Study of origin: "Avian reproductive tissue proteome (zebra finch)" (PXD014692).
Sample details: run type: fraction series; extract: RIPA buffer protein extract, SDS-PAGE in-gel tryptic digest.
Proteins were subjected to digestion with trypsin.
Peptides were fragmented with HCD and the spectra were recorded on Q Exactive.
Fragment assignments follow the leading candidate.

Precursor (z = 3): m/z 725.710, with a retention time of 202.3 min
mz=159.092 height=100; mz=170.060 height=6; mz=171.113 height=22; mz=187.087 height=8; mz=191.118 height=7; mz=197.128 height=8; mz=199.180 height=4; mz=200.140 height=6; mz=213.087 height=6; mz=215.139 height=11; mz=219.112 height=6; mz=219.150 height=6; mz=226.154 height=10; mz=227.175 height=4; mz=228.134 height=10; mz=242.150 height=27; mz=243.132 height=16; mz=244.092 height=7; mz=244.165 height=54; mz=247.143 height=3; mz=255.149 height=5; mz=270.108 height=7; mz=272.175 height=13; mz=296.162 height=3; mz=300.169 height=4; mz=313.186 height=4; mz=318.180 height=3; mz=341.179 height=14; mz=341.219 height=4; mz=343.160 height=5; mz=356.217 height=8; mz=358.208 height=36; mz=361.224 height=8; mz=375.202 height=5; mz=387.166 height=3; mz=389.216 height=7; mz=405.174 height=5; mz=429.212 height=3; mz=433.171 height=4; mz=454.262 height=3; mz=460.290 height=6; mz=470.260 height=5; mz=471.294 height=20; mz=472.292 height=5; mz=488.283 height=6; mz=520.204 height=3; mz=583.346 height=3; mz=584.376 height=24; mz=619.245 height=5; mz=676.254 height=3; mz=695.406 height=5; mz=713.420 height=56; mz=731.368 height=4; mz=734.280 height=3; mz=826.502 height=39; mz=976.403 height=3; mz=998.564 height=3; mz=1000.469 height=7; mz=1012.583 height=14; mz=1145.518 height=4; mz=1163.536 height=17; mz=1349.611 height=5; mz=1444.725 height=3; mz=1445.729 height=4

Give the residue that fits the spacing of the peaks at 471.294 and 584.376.
The separation is 113.082, consistent with leucine or isoleucine (L/I) at residue mass 113.084.

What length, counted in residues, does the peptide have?
Its length is 19 residues.

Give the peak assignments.
Imm-W at 159.092, b2 at 171.113, internal AF-CO at 191.118, internal IL-CO at 199.180, internal VQ-CO at 200.140, internal DP at 213.087, internal IE-CO at 215.139, internal AF at 219.112, internal FV-CO at 219.150, y2-H2O at 226.154, internal IL at 227.175, internal VQ at 228.134, b3 at 242.150, internal IE at 243.132, internal QD at 244.092, y2 at 244.165, internal FV at 247.143, internal PDG at 270.108, internal WI-CO at 272.175, internal WI at 300.169, internal AFV at 318.180, y3-NH3 at 341.179, internal ILN at 341.219, internal VQD at 343.160, internal IEI at 356.217, y3 at 358.208, a4 at 361.224, internal FVQ at 375.202, b4 at 389.216, internal WIE at 429.212, internal PDGY at 433.171, y4-NH3 at 454.262, a5 at 460.290, internal EILN at 470.260, y4 at 471.294, b5 at 488.283, y5 at 584.376, y6-H2O at 695.406, y6 at 713.420, b7 at 731.368, y7 at 826.502, b10 at 1000.469, y8 at 1012.583, b11-H2O at 1145.518, b11 at 1163.536, b12 at 1349.611

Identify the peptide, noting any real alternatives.
GLAFVQDPDGYWIEILNPK
Confidence: secure, 99%